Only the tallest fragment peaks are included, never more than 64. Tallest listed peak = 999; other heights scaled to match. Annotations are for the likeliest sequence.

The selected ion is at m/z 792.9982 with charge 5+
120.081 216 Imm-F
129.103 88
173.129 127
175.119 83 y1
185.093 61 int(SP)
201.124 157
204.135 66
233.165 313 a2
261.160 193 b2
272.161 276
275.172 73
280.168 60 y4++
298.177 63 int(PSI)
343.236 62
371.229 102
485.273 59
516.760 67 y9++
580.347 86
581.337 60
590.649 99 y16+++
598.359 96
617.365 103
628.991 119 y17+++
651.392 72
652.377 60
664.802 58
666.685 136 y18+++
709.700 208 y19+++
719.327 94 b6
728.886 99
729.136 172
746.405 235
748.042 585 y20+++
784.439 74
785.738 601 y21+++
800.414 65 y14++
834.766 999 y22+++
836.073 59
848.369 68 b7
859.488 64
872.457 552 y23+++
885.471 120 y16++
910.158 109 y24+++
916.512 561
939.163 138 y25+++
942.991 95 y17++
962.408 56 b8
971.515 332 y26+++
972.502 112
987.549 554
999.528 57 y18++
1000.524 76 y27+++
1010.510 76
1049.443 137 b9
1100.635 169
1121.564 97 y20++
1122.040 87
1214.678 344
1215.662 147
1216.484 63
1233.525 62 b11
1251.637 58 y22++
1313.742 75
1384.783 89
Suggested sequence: IFEEAEENSPSIIFIDEIDAVAPKRDEASGEVERR
Estimated probability: 0.99
Mods: none; Chemical formula: C171H270N46O62; Error: +4.0 ppm; Share of listed intensity explained: 57%; Cleavages seen: 19 of 34; Protein: CDC48 cell division cycle protein family member (MMP0176, Q6M0U2); Protein positions: 262-296; Protein's organism: Methanococcus maripaludis; Order not fixed by the main ion series: I1-F2, E3-E6, A20-V21, A22-D26, E27-E31, V32-R34
Further peaks fit a co-eluting peptide: TVAVNLAGIEGTLAAGK (2+, m/z 792.95): b2 at 201.124, y2 at 204.135, b3 at 272.161, y3 at 275.172, b4 at 371.229, b5 at 485.273, b6 at 598.359, y7 at 617.365, y8 at 746.405, y9 at 859.488, y10 at 916.512, y11 at 987.549, y12 at 1100.635, y13 at 1214.678, y14 at 1313.742, y15 at 1384.783

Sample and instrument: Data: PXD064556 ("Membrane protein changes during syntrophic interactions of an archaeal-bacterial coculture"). The study's record names Nitratidesulfovibrio vulgaris str. Hildenborough and Methanococcus maripaludis S2. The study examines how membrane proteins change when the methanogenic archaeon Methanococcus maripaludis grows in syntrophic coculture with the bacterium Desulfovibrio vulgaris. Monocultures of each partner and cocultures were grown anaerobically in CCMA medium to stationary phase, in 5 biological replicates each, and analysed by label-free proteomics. Sample details: treatment: monoculture; material: whole cells; medium: CCMA medium, anaerobic, 37 °C; time: stationary phase. Digestion: trypsin. The instrument in this experiment was Orbitrap Exploris 480; ions were fragmented by HCD.